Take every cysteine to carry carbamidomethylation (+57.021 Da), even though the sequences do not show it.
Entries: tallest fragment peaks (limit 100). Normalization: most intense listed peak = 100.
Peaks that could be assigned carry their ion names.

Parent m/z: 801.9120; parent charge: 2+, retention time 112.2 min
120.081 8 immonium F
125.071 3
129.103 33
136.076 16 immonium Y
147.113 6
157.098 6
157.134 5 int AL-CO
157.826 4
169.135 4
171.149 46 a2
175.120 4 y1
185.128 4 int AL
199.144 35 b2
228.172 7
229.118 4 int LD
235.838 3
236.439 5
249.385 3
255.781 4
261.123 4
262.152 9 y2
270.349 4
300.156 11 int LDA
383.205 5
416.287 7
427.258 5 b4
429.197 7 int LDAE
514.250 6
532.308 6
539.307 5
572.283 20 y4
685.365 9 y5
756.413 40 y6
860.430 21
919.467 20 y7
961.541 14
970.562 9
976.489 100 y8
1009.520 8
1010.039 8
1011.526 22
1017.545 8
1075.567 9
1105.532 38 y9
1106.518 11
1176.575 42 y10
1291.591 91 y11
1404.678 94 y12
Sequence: VVLDAEGYALYFSR, probability 0.99
Molecular formula: C75H111N17O22 | Error: +0.3 ppm | Bonds covered: 11 of 13 | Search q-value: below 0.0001 | Measured neutral mass: 1601.809 Da | Residues whose order the peaks leave open: Y11-F12

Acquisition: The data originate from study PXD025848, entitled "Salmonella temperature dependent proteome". Sample: Salmonella enterica subsp. enterica serovar Typhimurium str. 14028S. The study examines how Salmonella Typhimurium adapts its proteome to growth outside the host, combining nutrient-rich (LB) or minimal (PCN) medium with growth temperatures from 8 °C to 37 °C. Whole-cell lysates of wild-type cultures at late-log phase were analysed by label-free quantification, with three biological replicates per condition. Each lower temperature was compared with 37 °C in the same medium. Conditions of this sample: strain: 14028s (NCTC 12023); genotype: wild type; material: whole cell lysate; treatment: growth temperature 20 °C; medium: LB medium. The digestion used trypsin. The peptides were measured on Q Exactive.